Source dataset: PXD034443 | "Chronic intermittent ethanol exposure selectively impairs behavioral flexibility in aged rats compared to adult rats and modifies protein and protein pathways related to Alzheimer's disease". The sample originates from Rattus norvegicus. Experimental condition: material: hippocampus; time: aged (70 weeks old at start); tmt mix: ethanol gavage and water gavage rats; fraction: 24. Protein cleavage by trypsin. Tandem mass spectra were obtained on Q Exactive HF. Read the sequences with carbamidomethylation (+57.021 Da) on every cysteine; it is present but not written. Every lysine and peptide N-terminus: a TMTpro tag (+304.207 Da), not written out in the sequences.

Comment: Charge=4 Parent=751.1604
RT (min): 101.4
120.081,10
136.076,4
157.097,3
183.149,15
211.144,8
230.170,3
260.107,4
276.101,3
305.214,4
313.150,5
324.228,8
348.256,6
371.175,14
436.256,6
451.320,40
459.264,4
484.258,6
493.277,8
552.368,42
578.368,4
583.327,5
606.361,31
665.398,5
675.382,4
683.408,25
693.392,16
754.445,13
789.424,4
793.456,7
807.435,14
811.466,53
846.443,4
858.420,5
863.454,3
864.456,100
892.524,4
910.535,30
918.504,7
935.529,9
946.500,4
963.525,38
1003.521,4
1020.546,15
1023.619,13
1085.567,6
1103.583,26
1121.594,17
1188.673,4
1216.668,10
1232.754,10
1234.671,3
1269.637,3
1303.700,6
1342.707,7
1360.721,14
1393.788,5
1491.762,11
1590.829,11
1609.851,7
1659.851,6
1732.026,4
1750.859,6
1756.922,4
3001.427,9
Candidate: MGISNGVGTLSGMVCPIIVGAMTK (more likely than not, 70%); else MGISNGVGTLSGMVCPLIVGAMTK (less likely, 30%)
Leucine and isoleucine cannot be told apart here.
Precursor neutral mass: 3000.612 Da
Explained peaks (first sequence): 157.097: int(GV), 183.149: int(PI-CO), 211.144: int(PI), 260.107: int(VC), 276.101: int(SGM), 305.214: whole tag, 324.228: int(PII), 371.175: int(CPI), 436.256: b1, 451.320: y1, 484.258: int(CPII), 493.277: b2, 552.368: y2, 578.368: a3, 606.361: b3, 665.398: y3-H2O, 675.382: b4-H2O, 683.408: y3, 693.392: b4, 754.445: y4, 789.424: b5-H2O, 793.456: y5-H2O, 807.435: b5, 811.466: y5, 846.443: b6-H2O, 864.456: b6, 892.524: y6-H2O, 910.535: y6, 935.529: a7, 946.500: b7-NH3, 963.525: b7, 1003.521: b8-NH3, 1020.546: b8, 1023.619: y7, 1103.583: b9-H2O, 1121.594: b9, 1216.668: b10-H2O, 1234.671: b10, 1303.700: b11-H2O, 1360.721: b12-H2O, 1393.788: y10, 1491.762: b13-H2O, 1590.829: b14-H2O, 1750.859: b15-H2O